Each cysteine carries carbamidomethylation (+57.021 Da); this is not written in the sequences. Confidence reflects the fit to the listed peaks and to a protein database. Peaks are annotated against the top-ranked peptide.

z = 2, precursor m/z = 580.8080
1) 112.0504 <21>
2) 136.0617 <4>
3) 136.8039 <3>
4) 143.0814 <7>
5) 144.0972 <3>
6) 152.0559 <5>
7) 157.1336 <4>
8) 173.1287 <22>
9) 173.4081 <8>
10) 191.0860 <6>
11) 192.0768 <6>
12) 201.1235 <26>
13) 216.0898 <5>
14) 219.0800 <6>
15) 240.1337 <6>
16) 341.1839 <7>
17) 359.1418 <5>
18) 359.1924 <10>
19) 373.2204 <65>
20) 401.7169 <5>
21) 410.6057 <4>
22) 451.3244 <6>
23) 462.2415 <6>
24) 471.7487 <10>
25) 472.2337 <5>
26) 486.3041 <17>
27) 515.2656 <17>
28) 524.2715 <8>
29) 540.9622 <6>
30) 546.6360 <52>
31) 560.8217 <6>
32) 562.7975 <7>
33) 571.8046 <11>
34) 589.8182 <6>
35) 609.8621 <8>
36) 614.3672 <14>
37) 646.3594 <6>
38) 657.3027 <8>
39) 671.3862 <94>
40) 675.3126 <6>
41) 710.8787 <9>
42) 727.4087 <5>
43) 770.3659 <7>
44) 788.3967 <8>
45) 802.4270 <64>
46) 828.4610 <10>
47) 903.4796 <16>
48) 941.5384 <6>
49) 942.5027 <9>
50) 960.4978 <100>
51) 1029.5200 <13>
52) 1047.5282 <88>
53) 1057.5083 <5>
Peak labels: {"y3": 373.2204, "y4": 486.3041, "y5": 614.3672, "y6": 671.3862, "y7": 802.4270, "y7²⁺": 401.7169, "y8": 903.4796, "y9": 960.4978, "y10": 1047.5282, "y10²⁺": 524.2715, "b2": 201.1235, "b4": 359.1924, "b7": 675.3126, "b8": 788.3967, "y9-H2O²⁺": 471.7487, "y9-NH3²⁺": 472.2337, "y10-H2O": 1029.5200, "y10-H2O²⁺": 515.2656, "b3-H2O": 240.1337, "b4-H2O": 341.1839, "b7-H2O": 657.3027, "a2": 173.1287, "precursor-H2O²⁺": 571.8046}
Assignment: ISGTMGQIPTR, 99%
Mods: none | Chemical formula: C48H85N15O16S | Monoisotopic mass: 1159.6019 Da | Matched intensity: 72% | Source protein: Protease HtpX homolog (htpX, A0A0D8FRW7) | Position in protein: 256-266

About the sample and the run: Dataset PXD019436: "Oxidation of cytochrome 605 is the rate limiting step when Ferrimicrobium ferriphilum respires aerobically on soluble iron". Taxonomy: Ferrimicrobium acidiphilum DSM 19497. Conditions of this sample: strain: DSM 19497; material: cells. Proteolysis was carried out with trypsin. The measurements used Orbitrap Fusion as the mass spectrometer and HCD for fragmentation.